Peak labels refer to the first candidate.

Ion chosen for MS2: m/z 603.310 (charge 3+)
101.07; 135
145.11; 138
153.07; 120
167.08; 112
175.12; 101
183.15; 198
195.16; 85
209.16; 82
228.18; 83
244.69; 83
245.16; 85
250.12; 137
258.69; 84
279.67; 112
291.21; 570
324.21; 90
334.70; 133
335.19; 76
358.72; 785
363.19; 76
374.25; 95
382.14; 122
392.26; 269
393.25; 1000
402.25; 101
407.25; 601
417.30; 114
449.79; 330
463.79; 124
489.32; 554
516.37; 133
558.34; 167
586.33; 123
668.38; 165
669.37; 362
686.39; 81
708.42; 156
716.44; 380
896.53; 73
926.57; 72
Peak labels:
imm(Q) 101.07
tag ion 145.11
b1++ 209.16
y3++ 245.16
b2++ 258.69
y4-H3PO4++ 279.67
y1+ 291.21
b3++ 324.21
b4-H3PO4++ 358.72
y2-H2O+ 374.25
y2+ 392.26
b5-H3PO4++ 407.25
b1+ 417.30
b6-H3PO4++ 463.79
y3+ 489.32
b2+ 516.37
y4-H3PO4+ 558.34
y5-H3PO4+ 686.39
b4-H3PO4+ 716.44
y7-H3PO4+ 896.53
b6-H3PO4+ 926.57
Call: (+144.10)-K(+144.10)VMS(+79.97)PLQS(+79.97)PTK(+144.10), 0.99
Modified residues: an iTRAQ 4-plex tag on the N-terminus, an iTRAQ 4-plex tag on K1, phosphorylation on S4, phosphorylation on S8 and an iTRAQ 4-plex tag on K11
Formula: C65[13C]9H132N17[15N]3O25P2S
Calculated monoisotopic mass: 1806.9081 Da
Explained intensity: 57%
From protein: Pleckstrin homology domain-containing family A member 7 (Plekha7, Q3UIL6)
Residues: 897-907
Organism: Mus musculus
Neutral mass: 1806.908 Da

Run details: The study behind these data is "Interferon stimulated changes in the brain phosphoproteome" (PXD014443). The sample is from Mus musculus. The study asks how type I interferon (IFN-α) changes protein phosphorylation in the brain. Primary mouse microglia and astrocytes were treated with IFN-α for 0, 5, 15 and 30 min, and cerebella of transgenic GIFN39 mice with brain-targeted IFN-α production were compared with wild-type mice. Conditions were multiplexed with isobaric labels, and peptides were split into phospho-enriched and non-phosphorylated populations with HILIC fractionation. The sample: material: primary astrocytes; extract: singly phosphorylated peptides; fraction: 2. Proteolytic enzyme: trypsin. The experiment used Q Exactive as its mass spectrometer.